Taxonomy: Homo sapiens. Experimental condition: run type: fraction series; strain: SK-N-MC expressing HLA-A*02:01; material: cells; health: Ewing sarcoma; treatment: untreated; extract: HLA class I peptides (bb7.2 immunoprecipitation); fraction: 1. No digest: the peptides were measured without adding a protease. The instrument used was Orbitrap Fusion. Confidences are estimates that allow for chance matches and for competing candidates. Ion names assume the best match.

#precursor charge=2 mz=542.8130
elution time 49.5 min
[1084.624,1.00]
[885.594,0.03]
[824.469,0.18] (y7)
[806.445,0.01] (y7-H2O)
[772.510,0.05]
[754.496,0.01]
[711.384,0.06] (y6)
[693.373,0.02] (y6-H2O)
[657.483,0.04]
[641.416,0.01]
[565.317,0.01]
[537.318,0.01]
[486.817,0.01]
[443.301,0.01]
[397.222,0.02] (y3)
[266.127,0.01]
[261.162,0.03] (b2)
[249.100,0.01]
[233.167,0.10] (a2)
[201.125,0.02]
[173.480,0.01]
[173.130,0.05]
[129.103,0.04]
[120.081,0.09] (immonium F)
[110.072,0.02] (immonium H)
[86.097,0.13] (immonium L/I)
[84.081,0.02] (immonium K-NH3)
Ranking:
1. FILGKEHQL [85%]
Modified residues: none
Molecular formula: C51H81N13O13
Error: +3.5 ppm
Intensity explained: 33%
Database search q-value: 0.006
Protein match: Pseudouridylate synthase RPUSD2 (RPUSD2, Q8IZ73)
Precursor neutral mass: 1083.611 Da